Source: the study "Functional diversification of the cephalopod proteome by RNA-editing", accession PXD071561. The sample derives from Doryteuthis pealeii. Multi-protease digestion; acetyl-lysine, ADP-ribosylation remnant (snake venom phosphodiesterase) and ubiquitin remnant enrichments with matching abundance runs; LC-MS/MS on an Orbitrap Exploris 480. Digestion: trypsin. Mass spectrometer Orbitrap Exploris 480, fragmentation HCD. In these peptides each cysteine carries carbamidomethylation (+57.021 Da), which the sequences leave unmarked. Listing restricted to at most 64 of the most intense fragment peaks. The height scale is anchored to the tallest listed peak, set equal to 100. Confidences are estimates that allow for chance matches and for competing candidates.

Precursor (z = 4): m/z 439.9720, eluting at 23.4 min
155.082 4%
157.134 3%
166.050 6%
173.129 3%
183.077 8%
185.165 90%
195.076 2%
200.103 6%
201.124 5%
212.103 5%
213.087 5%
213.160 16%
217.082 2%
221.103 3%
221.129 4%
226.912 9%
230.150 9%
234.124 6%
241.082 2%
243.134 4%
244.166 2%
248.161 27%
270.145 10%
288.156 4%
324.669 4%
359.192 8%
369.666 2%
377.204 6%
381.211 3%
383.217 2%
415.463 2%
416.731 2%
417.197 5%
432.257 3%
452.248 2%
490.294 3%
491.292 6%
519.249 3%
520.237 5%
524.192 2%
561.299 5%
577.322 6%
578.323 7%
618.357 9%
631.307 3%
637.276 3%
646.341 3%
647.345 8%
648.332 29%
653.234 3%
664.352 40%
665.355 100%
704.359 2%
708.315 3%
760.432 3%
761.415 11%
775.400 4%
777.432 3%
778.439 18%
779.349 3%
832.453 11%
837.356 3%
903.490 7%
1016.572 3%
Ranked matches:
  AQEQM(+15.99)HLAALSEREK [very high, 99%]
Calculated mass: 1755.8574 Da
Precursor error: +0.9 ppm
Share of listed intensity explained: 18%
Bond coverage: 9 of 14
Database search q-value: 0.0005
Protein match: Kinesin heavy chain (P21613)
Protein positions: 673-687
Precursor neutral mass: 1755.859 Da
Order taken from the database: A1-Q2, E3-M5, R13-K15
Explained peaks:
mz,ion
432.257,y3
561.299,y4
648.332,y5
324.669,y5^2
761.415,y6
381.211,y6^2
832.453,y7
416.731,y7^2
903.490,y8
452.248,y8^2
1016.572,y9
577.322,y10^2
200.103,b2
631.307,y5-17
183.077,b2-17
837.356,b7-17